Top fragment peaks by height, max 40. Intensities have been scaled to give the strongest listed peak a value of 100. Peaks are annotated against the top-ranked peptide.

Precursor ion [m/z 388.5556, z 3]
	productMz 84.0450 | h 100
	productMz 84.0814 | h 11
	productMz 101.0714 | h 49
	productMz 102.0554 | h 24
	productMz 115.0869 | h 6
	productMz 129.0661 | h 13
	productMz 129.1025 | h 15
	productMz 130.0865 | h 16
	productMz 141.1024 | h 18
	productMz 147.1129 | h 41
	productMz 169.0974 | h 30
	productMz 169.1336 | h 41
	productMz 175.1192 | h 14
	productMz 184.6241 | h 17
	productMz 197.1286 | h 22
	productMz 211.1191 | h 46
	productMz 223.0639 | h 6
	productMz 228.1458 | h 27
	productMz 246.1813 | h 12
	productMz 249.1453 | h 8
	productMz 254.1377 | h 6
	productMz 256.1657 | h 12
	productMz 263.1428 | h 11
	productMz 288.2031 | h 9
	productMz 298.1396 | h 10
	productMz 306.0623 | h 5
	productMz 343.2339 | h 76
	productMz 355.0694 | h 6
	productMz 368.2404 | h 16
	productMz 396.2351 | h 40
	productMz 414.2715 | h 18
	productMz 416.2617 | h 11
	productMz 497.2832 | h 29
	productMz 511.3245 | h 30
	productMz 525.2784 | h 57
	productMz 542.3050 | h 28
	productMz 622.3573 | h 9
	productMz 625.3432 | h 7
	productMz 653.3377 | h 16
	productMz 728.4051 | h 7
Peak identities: 147.1129 -> y1, 246.1813 -> y2, 343.2339 -> y3, 414.2715 -> y4, 511.3245 -> y5, 256.1657 -> y5(2+), 228.1458 -> b2, 396.2351 -> b4, 525.2784 -> b5, 263.1428 -> b5(2+), 653.3377 -> b6, 129.1025 -> y1-H2O, 130.0865 -> y1-NH3, 622.3573 -> y6-NH3, 211.1191 -> b2-NH3, 254.1377 -> b5-H2O(2+), 368.2404 -> a4, 497.2832 -> a5, 625.3432 -> a6, 141.1024 -> int. PA-CO, 169.0974 -> int. PA, 169.1336 -> int. PV-CO, 197.1286 -> int. PV, 298.1396 -> int. PAE, 84.0450 -> imm(E-H2O), 84.0814 -> imm(K-NH3), 101.0714 -> imm(Q), 102.0554 -> imm(E)
Putative IDs:
#1 ARPAEQPAPVK	0.99
Modifications: none
Formula: C51H86N16O15
Calculated monoisotopic mass: 1162.6459 Da
Share of listed intensity explained: 86%

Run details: Protein digestion was performed with trypsin. Tandem mass spectra were obtained by HCD.